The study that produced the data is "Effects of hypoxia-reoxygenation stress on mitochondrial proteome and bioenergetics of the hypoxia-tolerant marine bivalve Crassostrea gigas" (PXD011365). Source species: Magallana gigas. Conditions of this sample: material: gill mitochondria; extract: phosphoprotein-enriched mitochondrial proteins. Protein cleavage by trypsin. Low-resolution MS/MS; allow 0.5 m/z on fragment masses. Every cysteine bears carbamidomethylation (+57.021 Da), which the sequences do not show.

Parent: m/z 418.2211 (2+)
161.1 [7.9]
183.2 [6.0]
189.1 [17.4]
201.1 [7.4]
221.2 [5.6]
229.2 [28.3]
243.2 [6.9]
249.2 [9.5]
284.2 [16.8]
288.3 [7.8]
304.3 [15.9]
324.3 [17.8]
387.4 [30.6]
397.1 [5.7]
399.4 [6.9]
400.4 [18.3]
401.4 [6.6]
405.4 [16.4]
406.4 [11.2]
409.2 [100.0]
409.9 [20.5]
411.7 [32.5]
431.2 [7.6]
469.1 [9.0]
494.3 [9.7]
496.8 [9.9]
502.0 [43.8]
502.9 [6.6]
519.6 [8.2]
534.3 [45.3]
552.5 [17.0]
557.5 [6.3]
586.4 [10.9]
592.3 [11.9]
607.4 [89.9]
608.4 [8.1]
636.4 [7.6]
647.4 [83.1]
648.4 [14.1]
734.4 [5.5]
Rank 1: TSLEMVR
Confidence: 0.99
Other contenders: -
Error: +0.8 ppm
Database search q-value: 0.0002
Precursor neutral mass: 834.428 Da
Order not shown by the fragments: M5-R7
Assigned peaks: precursor-H2O²⁺ at 409.2; y(5) at 647.4; y(4) at 534.3; y(3)-H2O at 387.4; y(5)²⁺ at 324.3; b(2) at 189.1; b(3)-H2O at 284.2; y(3) at 405.4; y(5) 13C at 648.4; a(2) at 161.1; b(4) at 431.2; y(6) at 734.4